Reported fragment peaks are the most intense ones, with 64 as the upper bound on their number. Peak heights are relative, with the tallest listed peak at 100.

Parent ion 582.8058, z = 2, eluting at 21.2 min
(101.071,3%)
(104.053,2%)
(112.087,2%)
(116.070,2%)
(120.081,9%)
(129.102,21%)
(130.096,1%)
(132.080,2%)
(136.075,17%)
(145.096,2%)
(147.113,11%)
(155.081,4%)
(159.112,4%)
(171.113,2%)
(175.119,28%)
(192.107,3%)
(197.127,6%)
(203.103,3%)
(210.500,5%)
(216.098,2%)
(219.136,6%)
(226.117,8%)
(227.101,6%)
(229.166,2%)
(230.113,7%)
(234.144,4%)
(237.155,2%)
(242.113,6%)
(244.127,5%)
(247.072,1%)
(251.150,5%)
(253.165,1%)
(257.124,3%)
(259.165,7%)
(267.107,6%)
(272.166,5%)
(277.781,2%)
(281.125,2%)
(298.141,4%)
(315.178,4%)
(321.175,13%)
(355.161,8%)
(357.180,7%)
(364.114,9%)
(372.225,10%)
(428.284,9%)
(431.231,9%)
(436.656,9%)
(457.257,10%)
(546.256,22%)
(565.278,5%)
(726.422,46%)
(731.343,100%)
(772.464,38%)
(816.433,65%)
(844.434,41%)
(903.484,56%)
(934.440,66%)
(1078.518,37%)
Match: [+27.9949]-VRDFQGISSK (0.60); or something unlisted (0.40)
Peak assignments: 147.113 -> y1 | 234.144 -> y2 | 321.175 -> y3 | 546.256 -> b4 | 731.343 -> b6 | 844.434 -> b7 | 129.102 -> y1-H2O | 816.433 -> a7 | 101.071 -> immonium Q | 112.087 -> immonium R-NH3 | 120.081 -> immonium F

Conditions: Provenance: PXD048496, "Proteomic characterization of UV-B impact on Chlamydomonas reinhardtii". Source organism: Chlamydomonas reinhardtii. Experimental condition: material: cells, membrane-enriched pellet; treatment: control (UV-B blocked); time: 16 h; medium: High Salt Medium. Proteolytic enzyme: trypsin. Measured on Q Exactive HF.